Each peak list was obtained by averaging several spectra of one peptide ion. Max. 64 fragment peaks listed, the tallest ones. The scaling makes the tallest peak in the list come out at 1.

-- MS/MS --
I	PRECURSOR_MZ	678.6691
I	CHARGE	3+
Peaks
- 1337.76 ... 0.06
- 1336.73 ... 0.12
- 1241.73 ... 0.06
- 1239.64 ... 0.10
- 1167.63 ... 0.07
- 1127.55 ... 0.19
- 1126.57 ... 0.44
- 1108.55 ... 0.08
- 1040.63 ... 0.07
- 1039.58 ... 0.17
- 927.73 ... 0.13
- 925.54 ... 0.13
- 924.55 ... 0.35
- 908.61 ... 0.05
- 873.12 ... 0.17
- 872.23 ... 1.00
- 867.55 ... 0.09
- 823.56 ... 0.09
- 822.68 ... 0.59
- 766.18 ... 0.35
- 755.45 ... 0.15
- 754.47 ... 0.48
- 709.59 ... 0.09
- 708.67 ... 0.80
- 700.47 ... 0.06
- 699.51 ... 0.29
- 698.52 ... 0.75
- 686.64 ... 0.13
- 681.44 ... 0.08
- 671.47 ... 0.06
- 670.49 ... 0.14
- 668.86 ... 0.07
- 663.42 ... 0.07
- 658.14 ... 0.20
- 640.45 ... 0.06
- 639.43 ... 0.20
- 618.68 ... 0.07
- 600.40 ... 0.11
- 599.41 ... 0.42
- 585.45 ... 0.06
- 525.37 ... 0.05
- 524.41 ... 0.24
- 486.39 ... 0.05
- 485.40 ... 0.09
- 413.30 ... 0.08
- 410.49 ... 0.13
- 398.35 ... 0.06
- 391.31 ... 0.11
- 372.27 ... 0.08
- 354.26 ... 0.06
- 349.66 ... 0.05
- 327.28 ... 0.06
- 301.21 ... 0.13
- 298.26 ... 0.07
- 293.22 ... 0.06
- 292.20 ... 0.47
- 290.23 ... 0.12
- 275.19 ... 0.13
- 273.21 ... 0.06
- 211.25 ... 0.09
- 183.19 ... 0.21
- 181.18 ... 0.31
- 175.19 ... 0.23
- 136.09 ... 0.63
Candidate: HYALNVPLSDGIDDTTFR, probability 0.99
Modified residues: none
Formula: C90H136N24O30
Matched intensity: 49%
Bonds covered: 14 of 17
Labelled peaks: y1 at 175.19 | y4 at 524.41 | y5 at 639.43 | y6 at 754.47 | y7 at 867.55 | y8 at 924.55 | y9 at 1039.58 | y10 at 1126.57 | y11 at 1239.64 | y12 at 1336.73 | y12²⁺ at 668.86 | b2 at 301.21 | b3 at 372.27 | b4 at 485.40 | b5 at 599.41 | b7²⁺ at 398.35 | b8 at 908.61 | b11 at 1167.63 | y10-H2O at 1108.55 | b3-H2O at 354.26 | b6-NH3 at 681.44 | a2 at 273.21 | a6 at 670.49 | b13²⁺ or b6 at 698.52 | imm. Y at 136.09 | y4+i at 525.37 | b5+i at 600.40 | y5+i at 640.45 | y6+i at 755.45 | y8+i at 925.54 | y9+i at 1040.63 | y10+i at 1127.55 | y12+i at 1337.76

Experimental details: The biological source of the sample is Zea mays. These are HCD spectra. Fragment m/z values are accurate only to about 0.5.